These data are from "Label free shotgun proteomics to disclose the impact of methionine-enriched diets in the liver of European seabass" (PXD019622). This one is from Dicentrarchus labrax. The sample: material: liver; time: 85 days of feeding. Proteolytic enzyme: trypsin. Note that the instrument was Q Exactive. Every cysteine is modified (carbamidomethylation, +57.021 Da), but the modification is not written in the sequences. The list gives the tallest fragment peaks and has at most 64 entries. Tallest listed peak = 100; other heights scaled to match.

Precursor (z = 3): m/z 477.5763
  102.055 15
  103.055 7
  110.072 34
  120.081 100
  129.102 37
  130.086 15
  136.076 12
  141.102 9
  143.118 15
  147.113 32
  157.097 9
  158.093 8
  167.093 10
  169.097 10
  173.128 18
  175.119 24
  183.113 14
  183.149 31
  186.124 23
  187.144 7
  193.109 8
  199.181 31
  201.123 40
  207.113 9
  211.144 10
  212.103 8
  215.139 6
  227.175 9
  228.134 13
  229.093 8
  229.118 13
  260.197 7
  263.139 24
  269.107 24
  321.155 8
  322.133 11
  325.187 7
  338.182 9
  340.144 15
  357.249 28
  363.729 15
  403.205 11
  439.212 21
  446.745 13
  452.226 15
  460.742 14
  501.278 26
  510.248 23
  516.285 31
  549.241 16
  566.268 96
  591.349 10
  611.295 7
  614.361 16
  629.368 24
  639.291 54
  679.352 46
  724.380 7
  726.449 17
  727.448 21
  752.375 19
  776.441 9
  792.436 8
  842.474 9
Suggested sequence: HMAVAELINNYR
ID confidence: high, 99%
Competing matches: -
PTMs: none | Elemental formula: C62H99N19O18S | Precursor mass error: -4.6 ppm | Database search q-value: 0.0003 | Protein: C-type lectin domain-containing protein (LOC127354689, A0A8C4ELJ4) | Precursor neutral mass: 1429.707 Da
What each peak is: 102.055 [imm. E], 110.072 [imm. H], 136.076 [imm. Y], 158.093 [y1-NH3], 175.119 [y1], 269.107 [b2], 321.155 [y2-NH3], 322.133 [b3-H2O], 338.182 [y2], 340.144 [b3], 439.212 [b4], 452.226 [y3], 510.248 [b5], 549.241 [y4-NH3], 566.268 [y4], 611.295 [a6], 639.291 [b6], 679.352 [y5], 724.380 [a7], 752.375 [b7], 792.436 [y6]